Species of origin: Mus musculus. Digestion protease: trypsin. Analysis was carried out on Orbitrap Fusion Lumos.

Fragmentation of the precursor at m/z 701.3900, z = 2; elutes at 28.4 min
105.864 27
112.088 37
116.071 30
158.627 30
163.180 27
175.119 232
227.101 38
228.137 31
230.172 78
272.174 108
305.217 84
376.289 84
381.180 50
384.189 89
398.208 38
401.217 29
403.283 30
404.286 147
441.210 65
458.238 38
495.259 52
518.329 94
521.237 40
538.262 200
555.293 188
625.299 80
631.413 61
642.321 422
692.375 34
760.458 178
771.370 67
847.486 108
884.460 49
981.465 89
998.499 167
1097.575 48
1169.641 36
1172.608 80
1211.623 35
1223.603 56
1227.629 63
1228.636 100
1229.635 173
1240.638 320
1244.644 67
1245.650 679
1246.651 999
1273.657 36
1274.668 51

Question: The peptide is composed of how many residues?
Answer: Its length is 10 residues.

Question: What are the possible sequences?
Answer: [TMTpro]-VNLESPGPER
Chance of being right: 99%

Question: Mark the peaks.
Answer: y1 (175.119) | y3 (401.217) | y4 (458.238) | y5 (555.293) | y6 (642.321) | y7 (771.370) | y8 (884.460) | y9 (998.499) | b1 (404.286) | b2 (518.329) | b3 (631.413) | b4 (760.458) | b5 (847.486) | y3-NH3 (384.189) | y4-NH3 (441.210) | y5-NH3 (538.262) | y6-NH3 (625.299) | y9-NH3 (981.465) | a1 (376.289) | int(NL) (228.137) | int(PGPE) (381.180) | imm R-NH3 (112.088) | intact tag (305.217)